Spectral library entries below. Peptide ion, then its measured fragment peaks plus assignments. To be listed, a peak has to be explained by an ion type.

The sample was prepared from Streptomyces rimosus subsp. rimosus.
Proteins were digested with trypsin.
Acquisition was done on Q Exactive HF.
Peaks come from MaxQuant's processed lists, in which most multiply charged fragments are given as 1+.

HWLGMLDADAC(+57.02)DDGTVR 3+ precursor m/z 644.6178
133.043	15	C(cam) immonium
158.093	8	y1-NH3
159.091	10	W immonium
175.119	63	y1
274.188	11	y2
296.152	16	a2
302.100	12	int DAD
324.146	39	b2
415.183	8	int LDAD
419.221	13	b3-H2O
432.257	64	y4
437.229	8	b3
494.252	18	b4
547.286	65	y5
597.297	14	a5
625.293	90	b5
662.311	83	y6
738.381	33	b6
822.341	100	y7
853.404	57	b7
893.375	43	y8
1008.400	34	y9
1039.468	24	b9
How sure: secure, 99%

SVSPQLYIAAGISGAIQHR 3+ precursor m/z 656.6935
136.076	8	Y immonium
143.118	4	int GI-CO
145.061	2	int SG
157.098	5	int SP-CO
157.134	3	int IA-CO
159.113	59	a2
171.114	2	int GI
175.120	11	y1
185.093	3	int SP
185.129	4	int IA
187.108	29	b2
198.124	3	int PQ-CO
200.103	2	int AAG
201.124	3	int IS
214.156	2	int QL-CO
226.119	21	int PQ
242.150	4	int QL
249.161	6	int LY-CO
274.141	7	b3
277.156	7	int LY
295.142	3	int SPQ-H2O
313.153	7	int SPQ
313.186	3	int AIQ
329.182	2	int AGIS
339.204	16	int PQL
348.193	3	int YIA
390.241	2	int LYI
405.214	3	int QLY
419.232	2	int YIAA
426.235	9	int SPQL
440.239	14	y3
502.267	12	int PQLY
553.324	12	y4
612.333	2	b6
615.349	10	int PQLYI
624.360	8	y5
681.381	45	y6
686.392	9	int PQLYIA
750.404	2	y7-H2O
751.390	4	y7-NH3
768.413	100	y7
881.496	10	y8
938.519	44	y9
1009.556	38	y10
1080.595	50	y11
1193.678	24	y12
1356.740	21	y13
1469.823	6	y14
1694.936	9	y16
1781.972	2	y17
How sure: secure, 99%

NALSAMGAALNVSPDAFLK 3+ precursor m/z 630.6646
130.087	4	y1-NH3
147.113	10	y1
158.093	42	a2
186.088	33	b2
200.103	6	int GAA
260.107	8	int AMG
260.197	11	y2
281.160	5	b3-H2O
282.142	10	b3-NH3
284.124	20	int PDA
299.172	45	b3
300.122	5	int SPD
331.144	4	int AMGA
371.157	11	int SPDA
386.203	6	b4
403.199	13	int LSAM
407.267	16	y3
431.194	17	int PDAF
439.230	6	b5-H2O
440.212	5	b5-NH3
457.243	6	b5
478.304	27	y4
593.332	13	y5
628.272	7	b7-NH3
690.384	94	y6
698.330	6	b8-H2O
699.320	13	b8-NH3
716.339	16	b8
759.398	6	y7-H2O
769.363	6	b9-H2O
770.355	11	b9-NH3
777.416	100	y7
787.381	18	b9
876.488	35	y8
973.504	7	y9-NH3
990.526	46	y9
1086.581	5	y10-NH3
1103.614	15	y10
1174.656	9	y11
How sure: secure, 99%

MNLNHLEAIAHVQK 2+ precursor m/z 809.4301
129.103	72	y1-H2O
130.087	25	y1-NH3
147.113	53	y1
246.091	42	b2
257.161	26	y2-H2O
258.145	35	y2-NH3
275.171	27	y2
359.175	11	b3
365.192	9	int LNH
374.240	27	y3
582.341	14	y5
610.278	21	b5
621.339	7	y11-H2O++
686.888	6	y12++
766.460	12	y7
852.405	18	b7
895.501	30	y8
923.442	25	b8
1008.584	33	y9
1036.528	30	b9
1090.538	13	b10-NH3
1107.558	100	b10
1145.645	33	y10
1216.625	22	a11
1244.617	79	b11
1259.689	19	y11
1343.691	19	b12
1486.813	8	y13
How sure: secure, 99%

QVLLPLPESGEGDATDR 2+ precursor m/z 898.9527
158.092	1	y1-NH3
175.120	12	y1
183.149	5	int LP-CO
185.164	2	int VL-CO
187.071	2	int GE
200.140	14	a2
210.124	4	b2-H2O
211.144	4	int LP
213.159	3	int VL
227.103	2	int PE
227.176	2	int LL
228.135	23	b2
244.094	3	int GEG
302.099	2	int EGD
313.223	2	a3
323.209	9	b3-H2O
324.190	7	b3-NH3
341.219	33	b3
436.294	3	b4-H2O
437.283	1	b4-NH3
454.305	4	b4
462.232	9	y4
551.356	1	b5
567.239	9	y11++
634.281	3	y6
728.848	2	y14++
820.355	2	y8
907.369	4	y9
1133.474	33	y11
1246.568	2	y12
1325.602	3	y13-H2O
1343.611	100	y13
1456.689	10	y14
1569.773	5	y15
1796.900	73	p
How sure: secure, 99%

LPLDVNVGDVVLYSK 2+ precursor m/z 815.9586
129.103	53	y1-H2O
130.087	16	y1-NH3
136.076	100	Y immonium
147.112	53	y1
183.149	61	a2
211.145	67	b2
216.136	14	y2-H2O
234.144	38	y2
326.172	79	int PLD
397.210	30	y3
425.242	30	int PLDV
428.216	62	int DVNV
439.254	17	b4
510.293	24	y4
609.359	14	y5
638.352	12	int PLDVNV
759.422	17	y14++
880.485	52	y8
979.547	20	y9
1022.548	18	b10
1093.595	43	y10
1192.634	16	y11
1217.656	11	b12-NH3
1307.696	58	y12
How sure: secure, 99%